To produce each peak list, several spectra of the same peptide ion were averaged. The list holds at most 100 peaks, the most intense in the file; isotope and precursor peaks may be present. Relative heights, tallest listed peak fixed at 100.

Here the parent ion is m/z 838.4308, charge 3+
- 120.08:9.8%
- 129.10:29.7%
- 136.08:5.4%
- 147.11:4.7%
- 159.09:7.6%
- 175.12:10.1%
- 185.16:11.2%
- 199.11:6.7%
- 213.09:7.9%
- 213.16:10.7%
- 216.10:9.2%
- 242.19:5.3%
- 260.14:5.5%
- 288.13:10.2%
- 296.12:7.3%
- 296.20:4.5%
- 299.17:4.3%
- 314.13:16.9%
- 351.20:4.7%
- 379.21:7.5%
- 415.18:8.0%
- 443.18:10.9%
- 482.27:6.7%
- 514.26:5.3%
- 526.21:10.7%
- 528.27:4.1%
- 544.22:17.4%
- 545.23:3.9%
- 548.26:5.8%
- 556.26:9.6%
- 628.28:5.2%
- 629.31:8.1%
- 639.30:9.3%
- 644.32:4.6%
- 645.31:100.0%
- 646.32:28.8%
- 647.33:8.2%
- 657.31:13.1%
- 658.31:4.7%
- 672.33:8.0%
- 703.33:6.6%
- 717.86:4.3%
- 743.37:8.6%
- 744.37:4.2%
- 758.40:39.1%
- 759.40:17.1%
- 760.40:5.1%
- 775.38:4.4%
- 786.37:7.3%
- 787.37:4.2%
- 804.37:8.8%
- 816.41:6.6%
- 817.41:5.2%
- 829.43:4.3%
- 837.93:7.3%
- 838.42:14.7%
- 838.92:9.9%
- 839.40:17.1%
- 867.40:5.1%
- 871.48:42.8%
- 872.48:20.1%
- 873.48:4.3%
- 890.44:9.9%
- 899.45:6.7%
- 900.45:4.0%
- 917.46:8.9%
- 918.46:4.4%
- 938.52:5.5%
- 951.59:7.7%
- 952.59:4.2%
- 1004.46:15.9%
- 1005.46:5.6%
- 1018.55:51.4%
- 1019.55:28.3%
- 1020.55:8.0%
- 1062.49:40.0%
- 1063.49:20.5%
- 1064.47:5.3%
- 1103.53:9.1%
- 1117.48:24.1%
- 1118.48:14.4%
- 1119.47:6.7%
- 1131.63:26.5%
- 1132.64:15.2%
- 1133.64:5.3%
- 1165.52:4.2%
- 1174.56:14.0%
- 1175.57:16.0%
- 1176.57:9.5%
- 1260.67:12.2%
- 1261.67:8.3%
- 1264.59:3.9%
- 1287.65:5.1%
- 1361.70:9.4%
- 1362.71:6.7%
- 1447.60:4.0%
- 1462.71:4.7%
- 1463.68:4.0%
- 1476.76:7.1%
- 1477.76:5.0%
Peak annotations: 147.11 is y1, 351.20 is y3, 514.26 is y4, 672.33 is y6, 743.37 is y7, 242.19 is b2, 951.59 is b9, 129.10 is y1-H2O, 1175.57 is b23-NH3²⁺, 838.42 is parent³⁺, 120.08 is imm F, 136.08 is imm Y, 744.37 is y7 M+1, 952.59 is b9 M+1
Top candidate: KIPGLELTVLDSQCCGIAGTYGFK, very likely, 90%
Mods: none
Chemical formula: C112H181N27O34S2
Intensity explained: 11%

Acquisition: The biological material was derived from Escherichia coli. Peptides were fragmented with HCD.